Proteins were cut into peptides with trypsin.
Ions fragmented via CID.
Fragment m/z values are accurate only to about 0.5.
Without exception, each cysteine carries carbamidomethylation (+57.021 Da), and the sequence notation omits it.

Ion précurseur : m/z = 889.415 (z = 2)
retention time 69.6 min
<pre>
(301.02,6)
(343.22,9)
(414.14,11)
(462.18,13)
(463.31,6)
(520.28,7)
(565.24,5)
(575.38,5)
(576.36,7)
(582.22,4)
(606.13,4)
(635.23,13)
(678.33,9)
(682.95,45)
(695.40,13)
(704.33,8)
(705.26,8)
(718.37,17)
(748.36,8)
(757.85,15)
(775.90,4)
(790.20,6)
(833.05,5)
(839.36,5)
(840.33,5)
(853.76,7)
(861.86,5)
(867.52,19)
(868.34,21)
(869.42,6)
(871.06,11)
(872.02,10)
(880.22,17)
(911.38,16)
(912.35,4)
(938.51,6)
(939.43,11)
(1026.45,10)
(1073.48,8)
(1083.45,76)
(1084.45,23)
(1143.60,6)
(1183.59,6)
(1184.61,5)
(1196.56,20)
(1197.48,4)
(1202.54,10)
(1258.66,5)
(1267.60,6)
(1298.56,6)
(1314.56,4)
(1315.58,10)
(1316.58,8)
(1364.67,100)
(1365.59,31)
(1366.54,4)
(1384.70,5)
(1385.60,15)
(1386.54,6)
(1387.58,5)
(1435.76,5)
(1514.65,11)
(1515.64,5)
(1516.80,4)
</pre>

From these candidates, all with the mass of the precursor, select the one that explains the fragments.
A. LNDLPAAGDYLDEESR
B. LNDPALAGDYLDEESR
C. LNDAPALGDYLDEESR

Select C (LNDAPALGDYLDEESR).

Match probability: 0.99
Annotated peaks: 343.22 [b3], 414.14 [b4], 520.28 [y4], 565.24 [b6-NH3], 582.22 [b6], 635.23 [y5], 678.33 [b7-NH3], 682.95 [y12^2], 695.40 [b7], 718.37 [y13^2], 748.36 [y6], 775.90 [y14^2], 833.05 [y15^2], 839.36 [a9], 867.52 [b9], 880.22 [precursor-H2O^2], 911.38 [y7], 912.35 [y7 iso1], 1026.45 [y8], 1083.45 [y9], 1084.45 [y9 iso1], 1143.60 [b11], 1196.56 [y10], 1197.48 [y10 iso1], 1258.66 [b12], 1267.60 [y11], 1364.67 [y12], 1365.59 [y12 iso1], 1435.76 [y13]